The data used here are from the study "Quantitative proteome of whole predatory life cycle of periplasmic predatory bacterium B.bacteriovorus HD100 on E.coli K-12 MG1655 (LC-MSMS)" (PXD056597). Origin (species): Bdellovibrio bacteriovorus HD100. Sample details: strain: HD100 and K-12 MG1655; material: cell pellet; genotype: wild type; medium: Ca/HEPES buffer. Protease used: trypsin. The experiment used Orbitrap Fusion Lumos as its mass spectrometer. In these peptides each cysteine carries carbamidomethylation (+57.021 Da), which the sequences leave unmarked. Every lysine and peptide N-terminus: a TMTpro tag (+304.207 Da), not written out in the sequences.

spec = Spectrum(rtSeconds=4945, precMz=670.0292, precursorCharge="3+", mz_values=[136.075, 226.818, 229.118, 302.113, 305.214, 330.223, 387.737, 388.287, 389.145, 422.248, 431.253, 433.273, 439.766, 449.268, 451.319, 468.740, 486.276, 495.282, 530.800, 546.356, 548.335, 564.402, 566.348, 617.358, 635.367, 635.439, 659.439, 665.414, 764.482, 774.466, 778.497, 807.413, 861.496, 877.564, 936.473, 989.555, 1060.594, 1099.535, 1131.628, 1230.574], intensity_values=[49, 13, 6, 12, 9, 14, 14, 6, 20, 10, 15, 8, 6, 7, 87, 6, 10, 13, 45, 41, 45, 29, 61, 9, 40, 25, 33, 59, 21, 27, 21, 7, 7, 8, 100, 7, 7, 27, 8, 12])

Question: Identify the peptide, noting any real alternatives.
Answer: SGVSWDYMIVDK (prob. 99%)

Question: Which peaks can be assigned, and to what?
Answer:
  136.075 imm(Y)
  302.113 WD internal
  305.214 whole tag
  389.145 SWD internal
  431.253 b2-H2O+
  449.268 b2+
  451.319 y1+
  548.335 b3+
  566.348 y2+
  617.358 b4-H2O+
  635.367 b4+
  665.414 y3+
  778.497 y4+
  936.473 b6+
  1099.535 b7+
  1230.574 b8+
Probably co-isolated: GALIDSQAAIEALK, 3+, precursor 670.07. Ions: b2+ 433.273, b3+ 546.356, y2+ 564.402, y3+ 635.439, b4+ 659.439, y4+ 764.482, b5+ 774.466, b6+ 861.496, y5+ 877.564, b7+ 989.555, b8+ 1060.594, b9+ 1131.628